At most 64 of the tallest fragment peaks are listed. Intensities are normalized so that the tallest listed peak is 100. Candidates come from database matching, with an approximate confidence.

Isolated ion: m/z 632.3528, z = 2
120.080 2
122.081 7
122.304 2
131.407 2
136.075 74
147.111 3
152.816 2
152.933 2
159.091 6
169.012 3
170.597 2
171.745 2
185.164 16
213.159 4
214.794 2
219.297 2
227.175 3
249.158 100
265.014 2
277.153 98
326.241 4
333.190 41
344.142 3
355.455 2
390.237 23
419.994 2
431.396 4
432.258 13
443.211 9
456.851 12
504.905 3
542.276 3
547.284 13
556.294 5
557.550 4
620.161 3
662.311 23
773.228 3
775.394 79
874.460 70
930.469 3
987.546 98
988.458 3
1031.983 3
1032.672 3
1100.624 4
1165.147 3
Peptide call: YLLVLDDVWK
Confidence: 99%
Lower-ranked matches: nothing close
PTMs: none | Monoisotopic mass: 1262.6911 Da | Bonds covered: 9 of 9 | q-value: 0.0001 | Precursor neutral mass: 1262.691 Da
What each peak is:
immonium Y	136.075
y1	147.111
immonium W	159.091
int(LV-CO)	185.164
int(LV)	213.159
int(LL)	227.175
a2	249.158
b2	277.153
int(LLV)	326.241
y2	333.190
int(LDD)	344.142
b3	390.237
y3	432.258
int(VLDD)	443.211
y4	547.284
y5	662.311
y6	775.394
y7	874.460
y8	987.546
y9	1100.624

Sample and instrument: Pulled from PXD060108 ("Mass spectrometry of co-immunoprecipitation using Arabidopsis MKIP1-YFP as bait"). This one is from Arabidopsis thaliana. Conditions of this sample: strain: Col-0; extract: anti-YFP co-immunoprecipitate. Cleaved with trypsin. The peptides were measured on Q Exactive. The peak lists were processed by MaxQuant, which moves fragments of known charge to their 1+ m/z.